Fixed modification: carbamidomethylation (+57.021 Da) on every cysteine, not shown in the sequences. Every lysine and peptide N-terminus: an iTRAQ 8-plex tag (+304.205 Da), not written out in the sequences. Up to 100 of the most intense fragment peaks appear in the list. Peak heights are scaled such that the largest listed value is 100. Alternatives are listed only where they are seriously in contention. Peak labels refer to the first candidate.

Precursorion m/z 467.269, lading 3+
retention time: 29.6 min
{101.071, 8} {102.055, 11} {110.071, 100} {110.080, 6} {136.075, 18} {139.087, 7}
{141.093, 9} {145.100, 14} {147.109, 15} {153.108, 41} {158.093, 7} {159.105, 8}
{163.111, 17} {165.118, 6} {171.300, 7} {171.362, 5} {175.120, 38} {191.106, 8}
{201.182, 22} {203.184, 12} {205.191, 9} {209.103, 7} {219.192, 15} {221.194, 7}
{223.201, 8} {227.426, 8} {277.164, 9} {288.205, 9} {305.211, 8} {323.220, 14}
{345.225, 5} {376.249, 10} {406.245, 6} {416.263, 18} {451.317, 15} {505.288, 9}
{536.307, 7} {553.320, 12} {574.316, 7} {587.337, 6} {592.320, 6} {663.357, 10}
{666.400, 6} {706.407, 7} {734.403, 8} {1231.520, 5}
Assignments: 175.120 [y(1) +R], 288.205 [y(2) +L], 345.225 [y(3) +G], 416.263 [y(4) +A], 553.320 [y(5) +H], 277.164 [y(5)^2+], 666.400 [y(6) +L], 376.249 [b(1) +A], 505.288 [b(2) +E], 592.320 [b(3) +S], 663.357 [b(4) +A], 734.403 [b(5) +A], 158.093 [y(1)-NH3], 574.316 [b(3)-H2O], 706.407 [a(5)], 209.103 [internal HA], 102.055 [immonium E], 110.071 [immonium H], 305.211 [intact tag]
Ranking:
1. AESAALHAGLR [high]
Mods: only the fixed ones | Molecular formula: C53[13C]7H102N19[15N]O18 | Calculated monoisotopic mass: 1398.7886 Da | Explained intensity: 49% | Bonds covered: 10 of 10 | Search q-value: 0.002 | Species: Capra hircus | Neutral mass: 1398.785 Da

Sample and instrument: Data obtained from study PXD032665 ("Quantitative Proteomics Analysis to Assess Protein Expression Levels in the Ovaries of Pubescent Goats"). The biological source of the sample is Capra hircus. Experimental condition: strain: Anhui white goat; material: ovary; itraq mix: prepubertal and pubertal ovaries. Digestion protease: trypsin. The measurements were made on Q Exactive HF.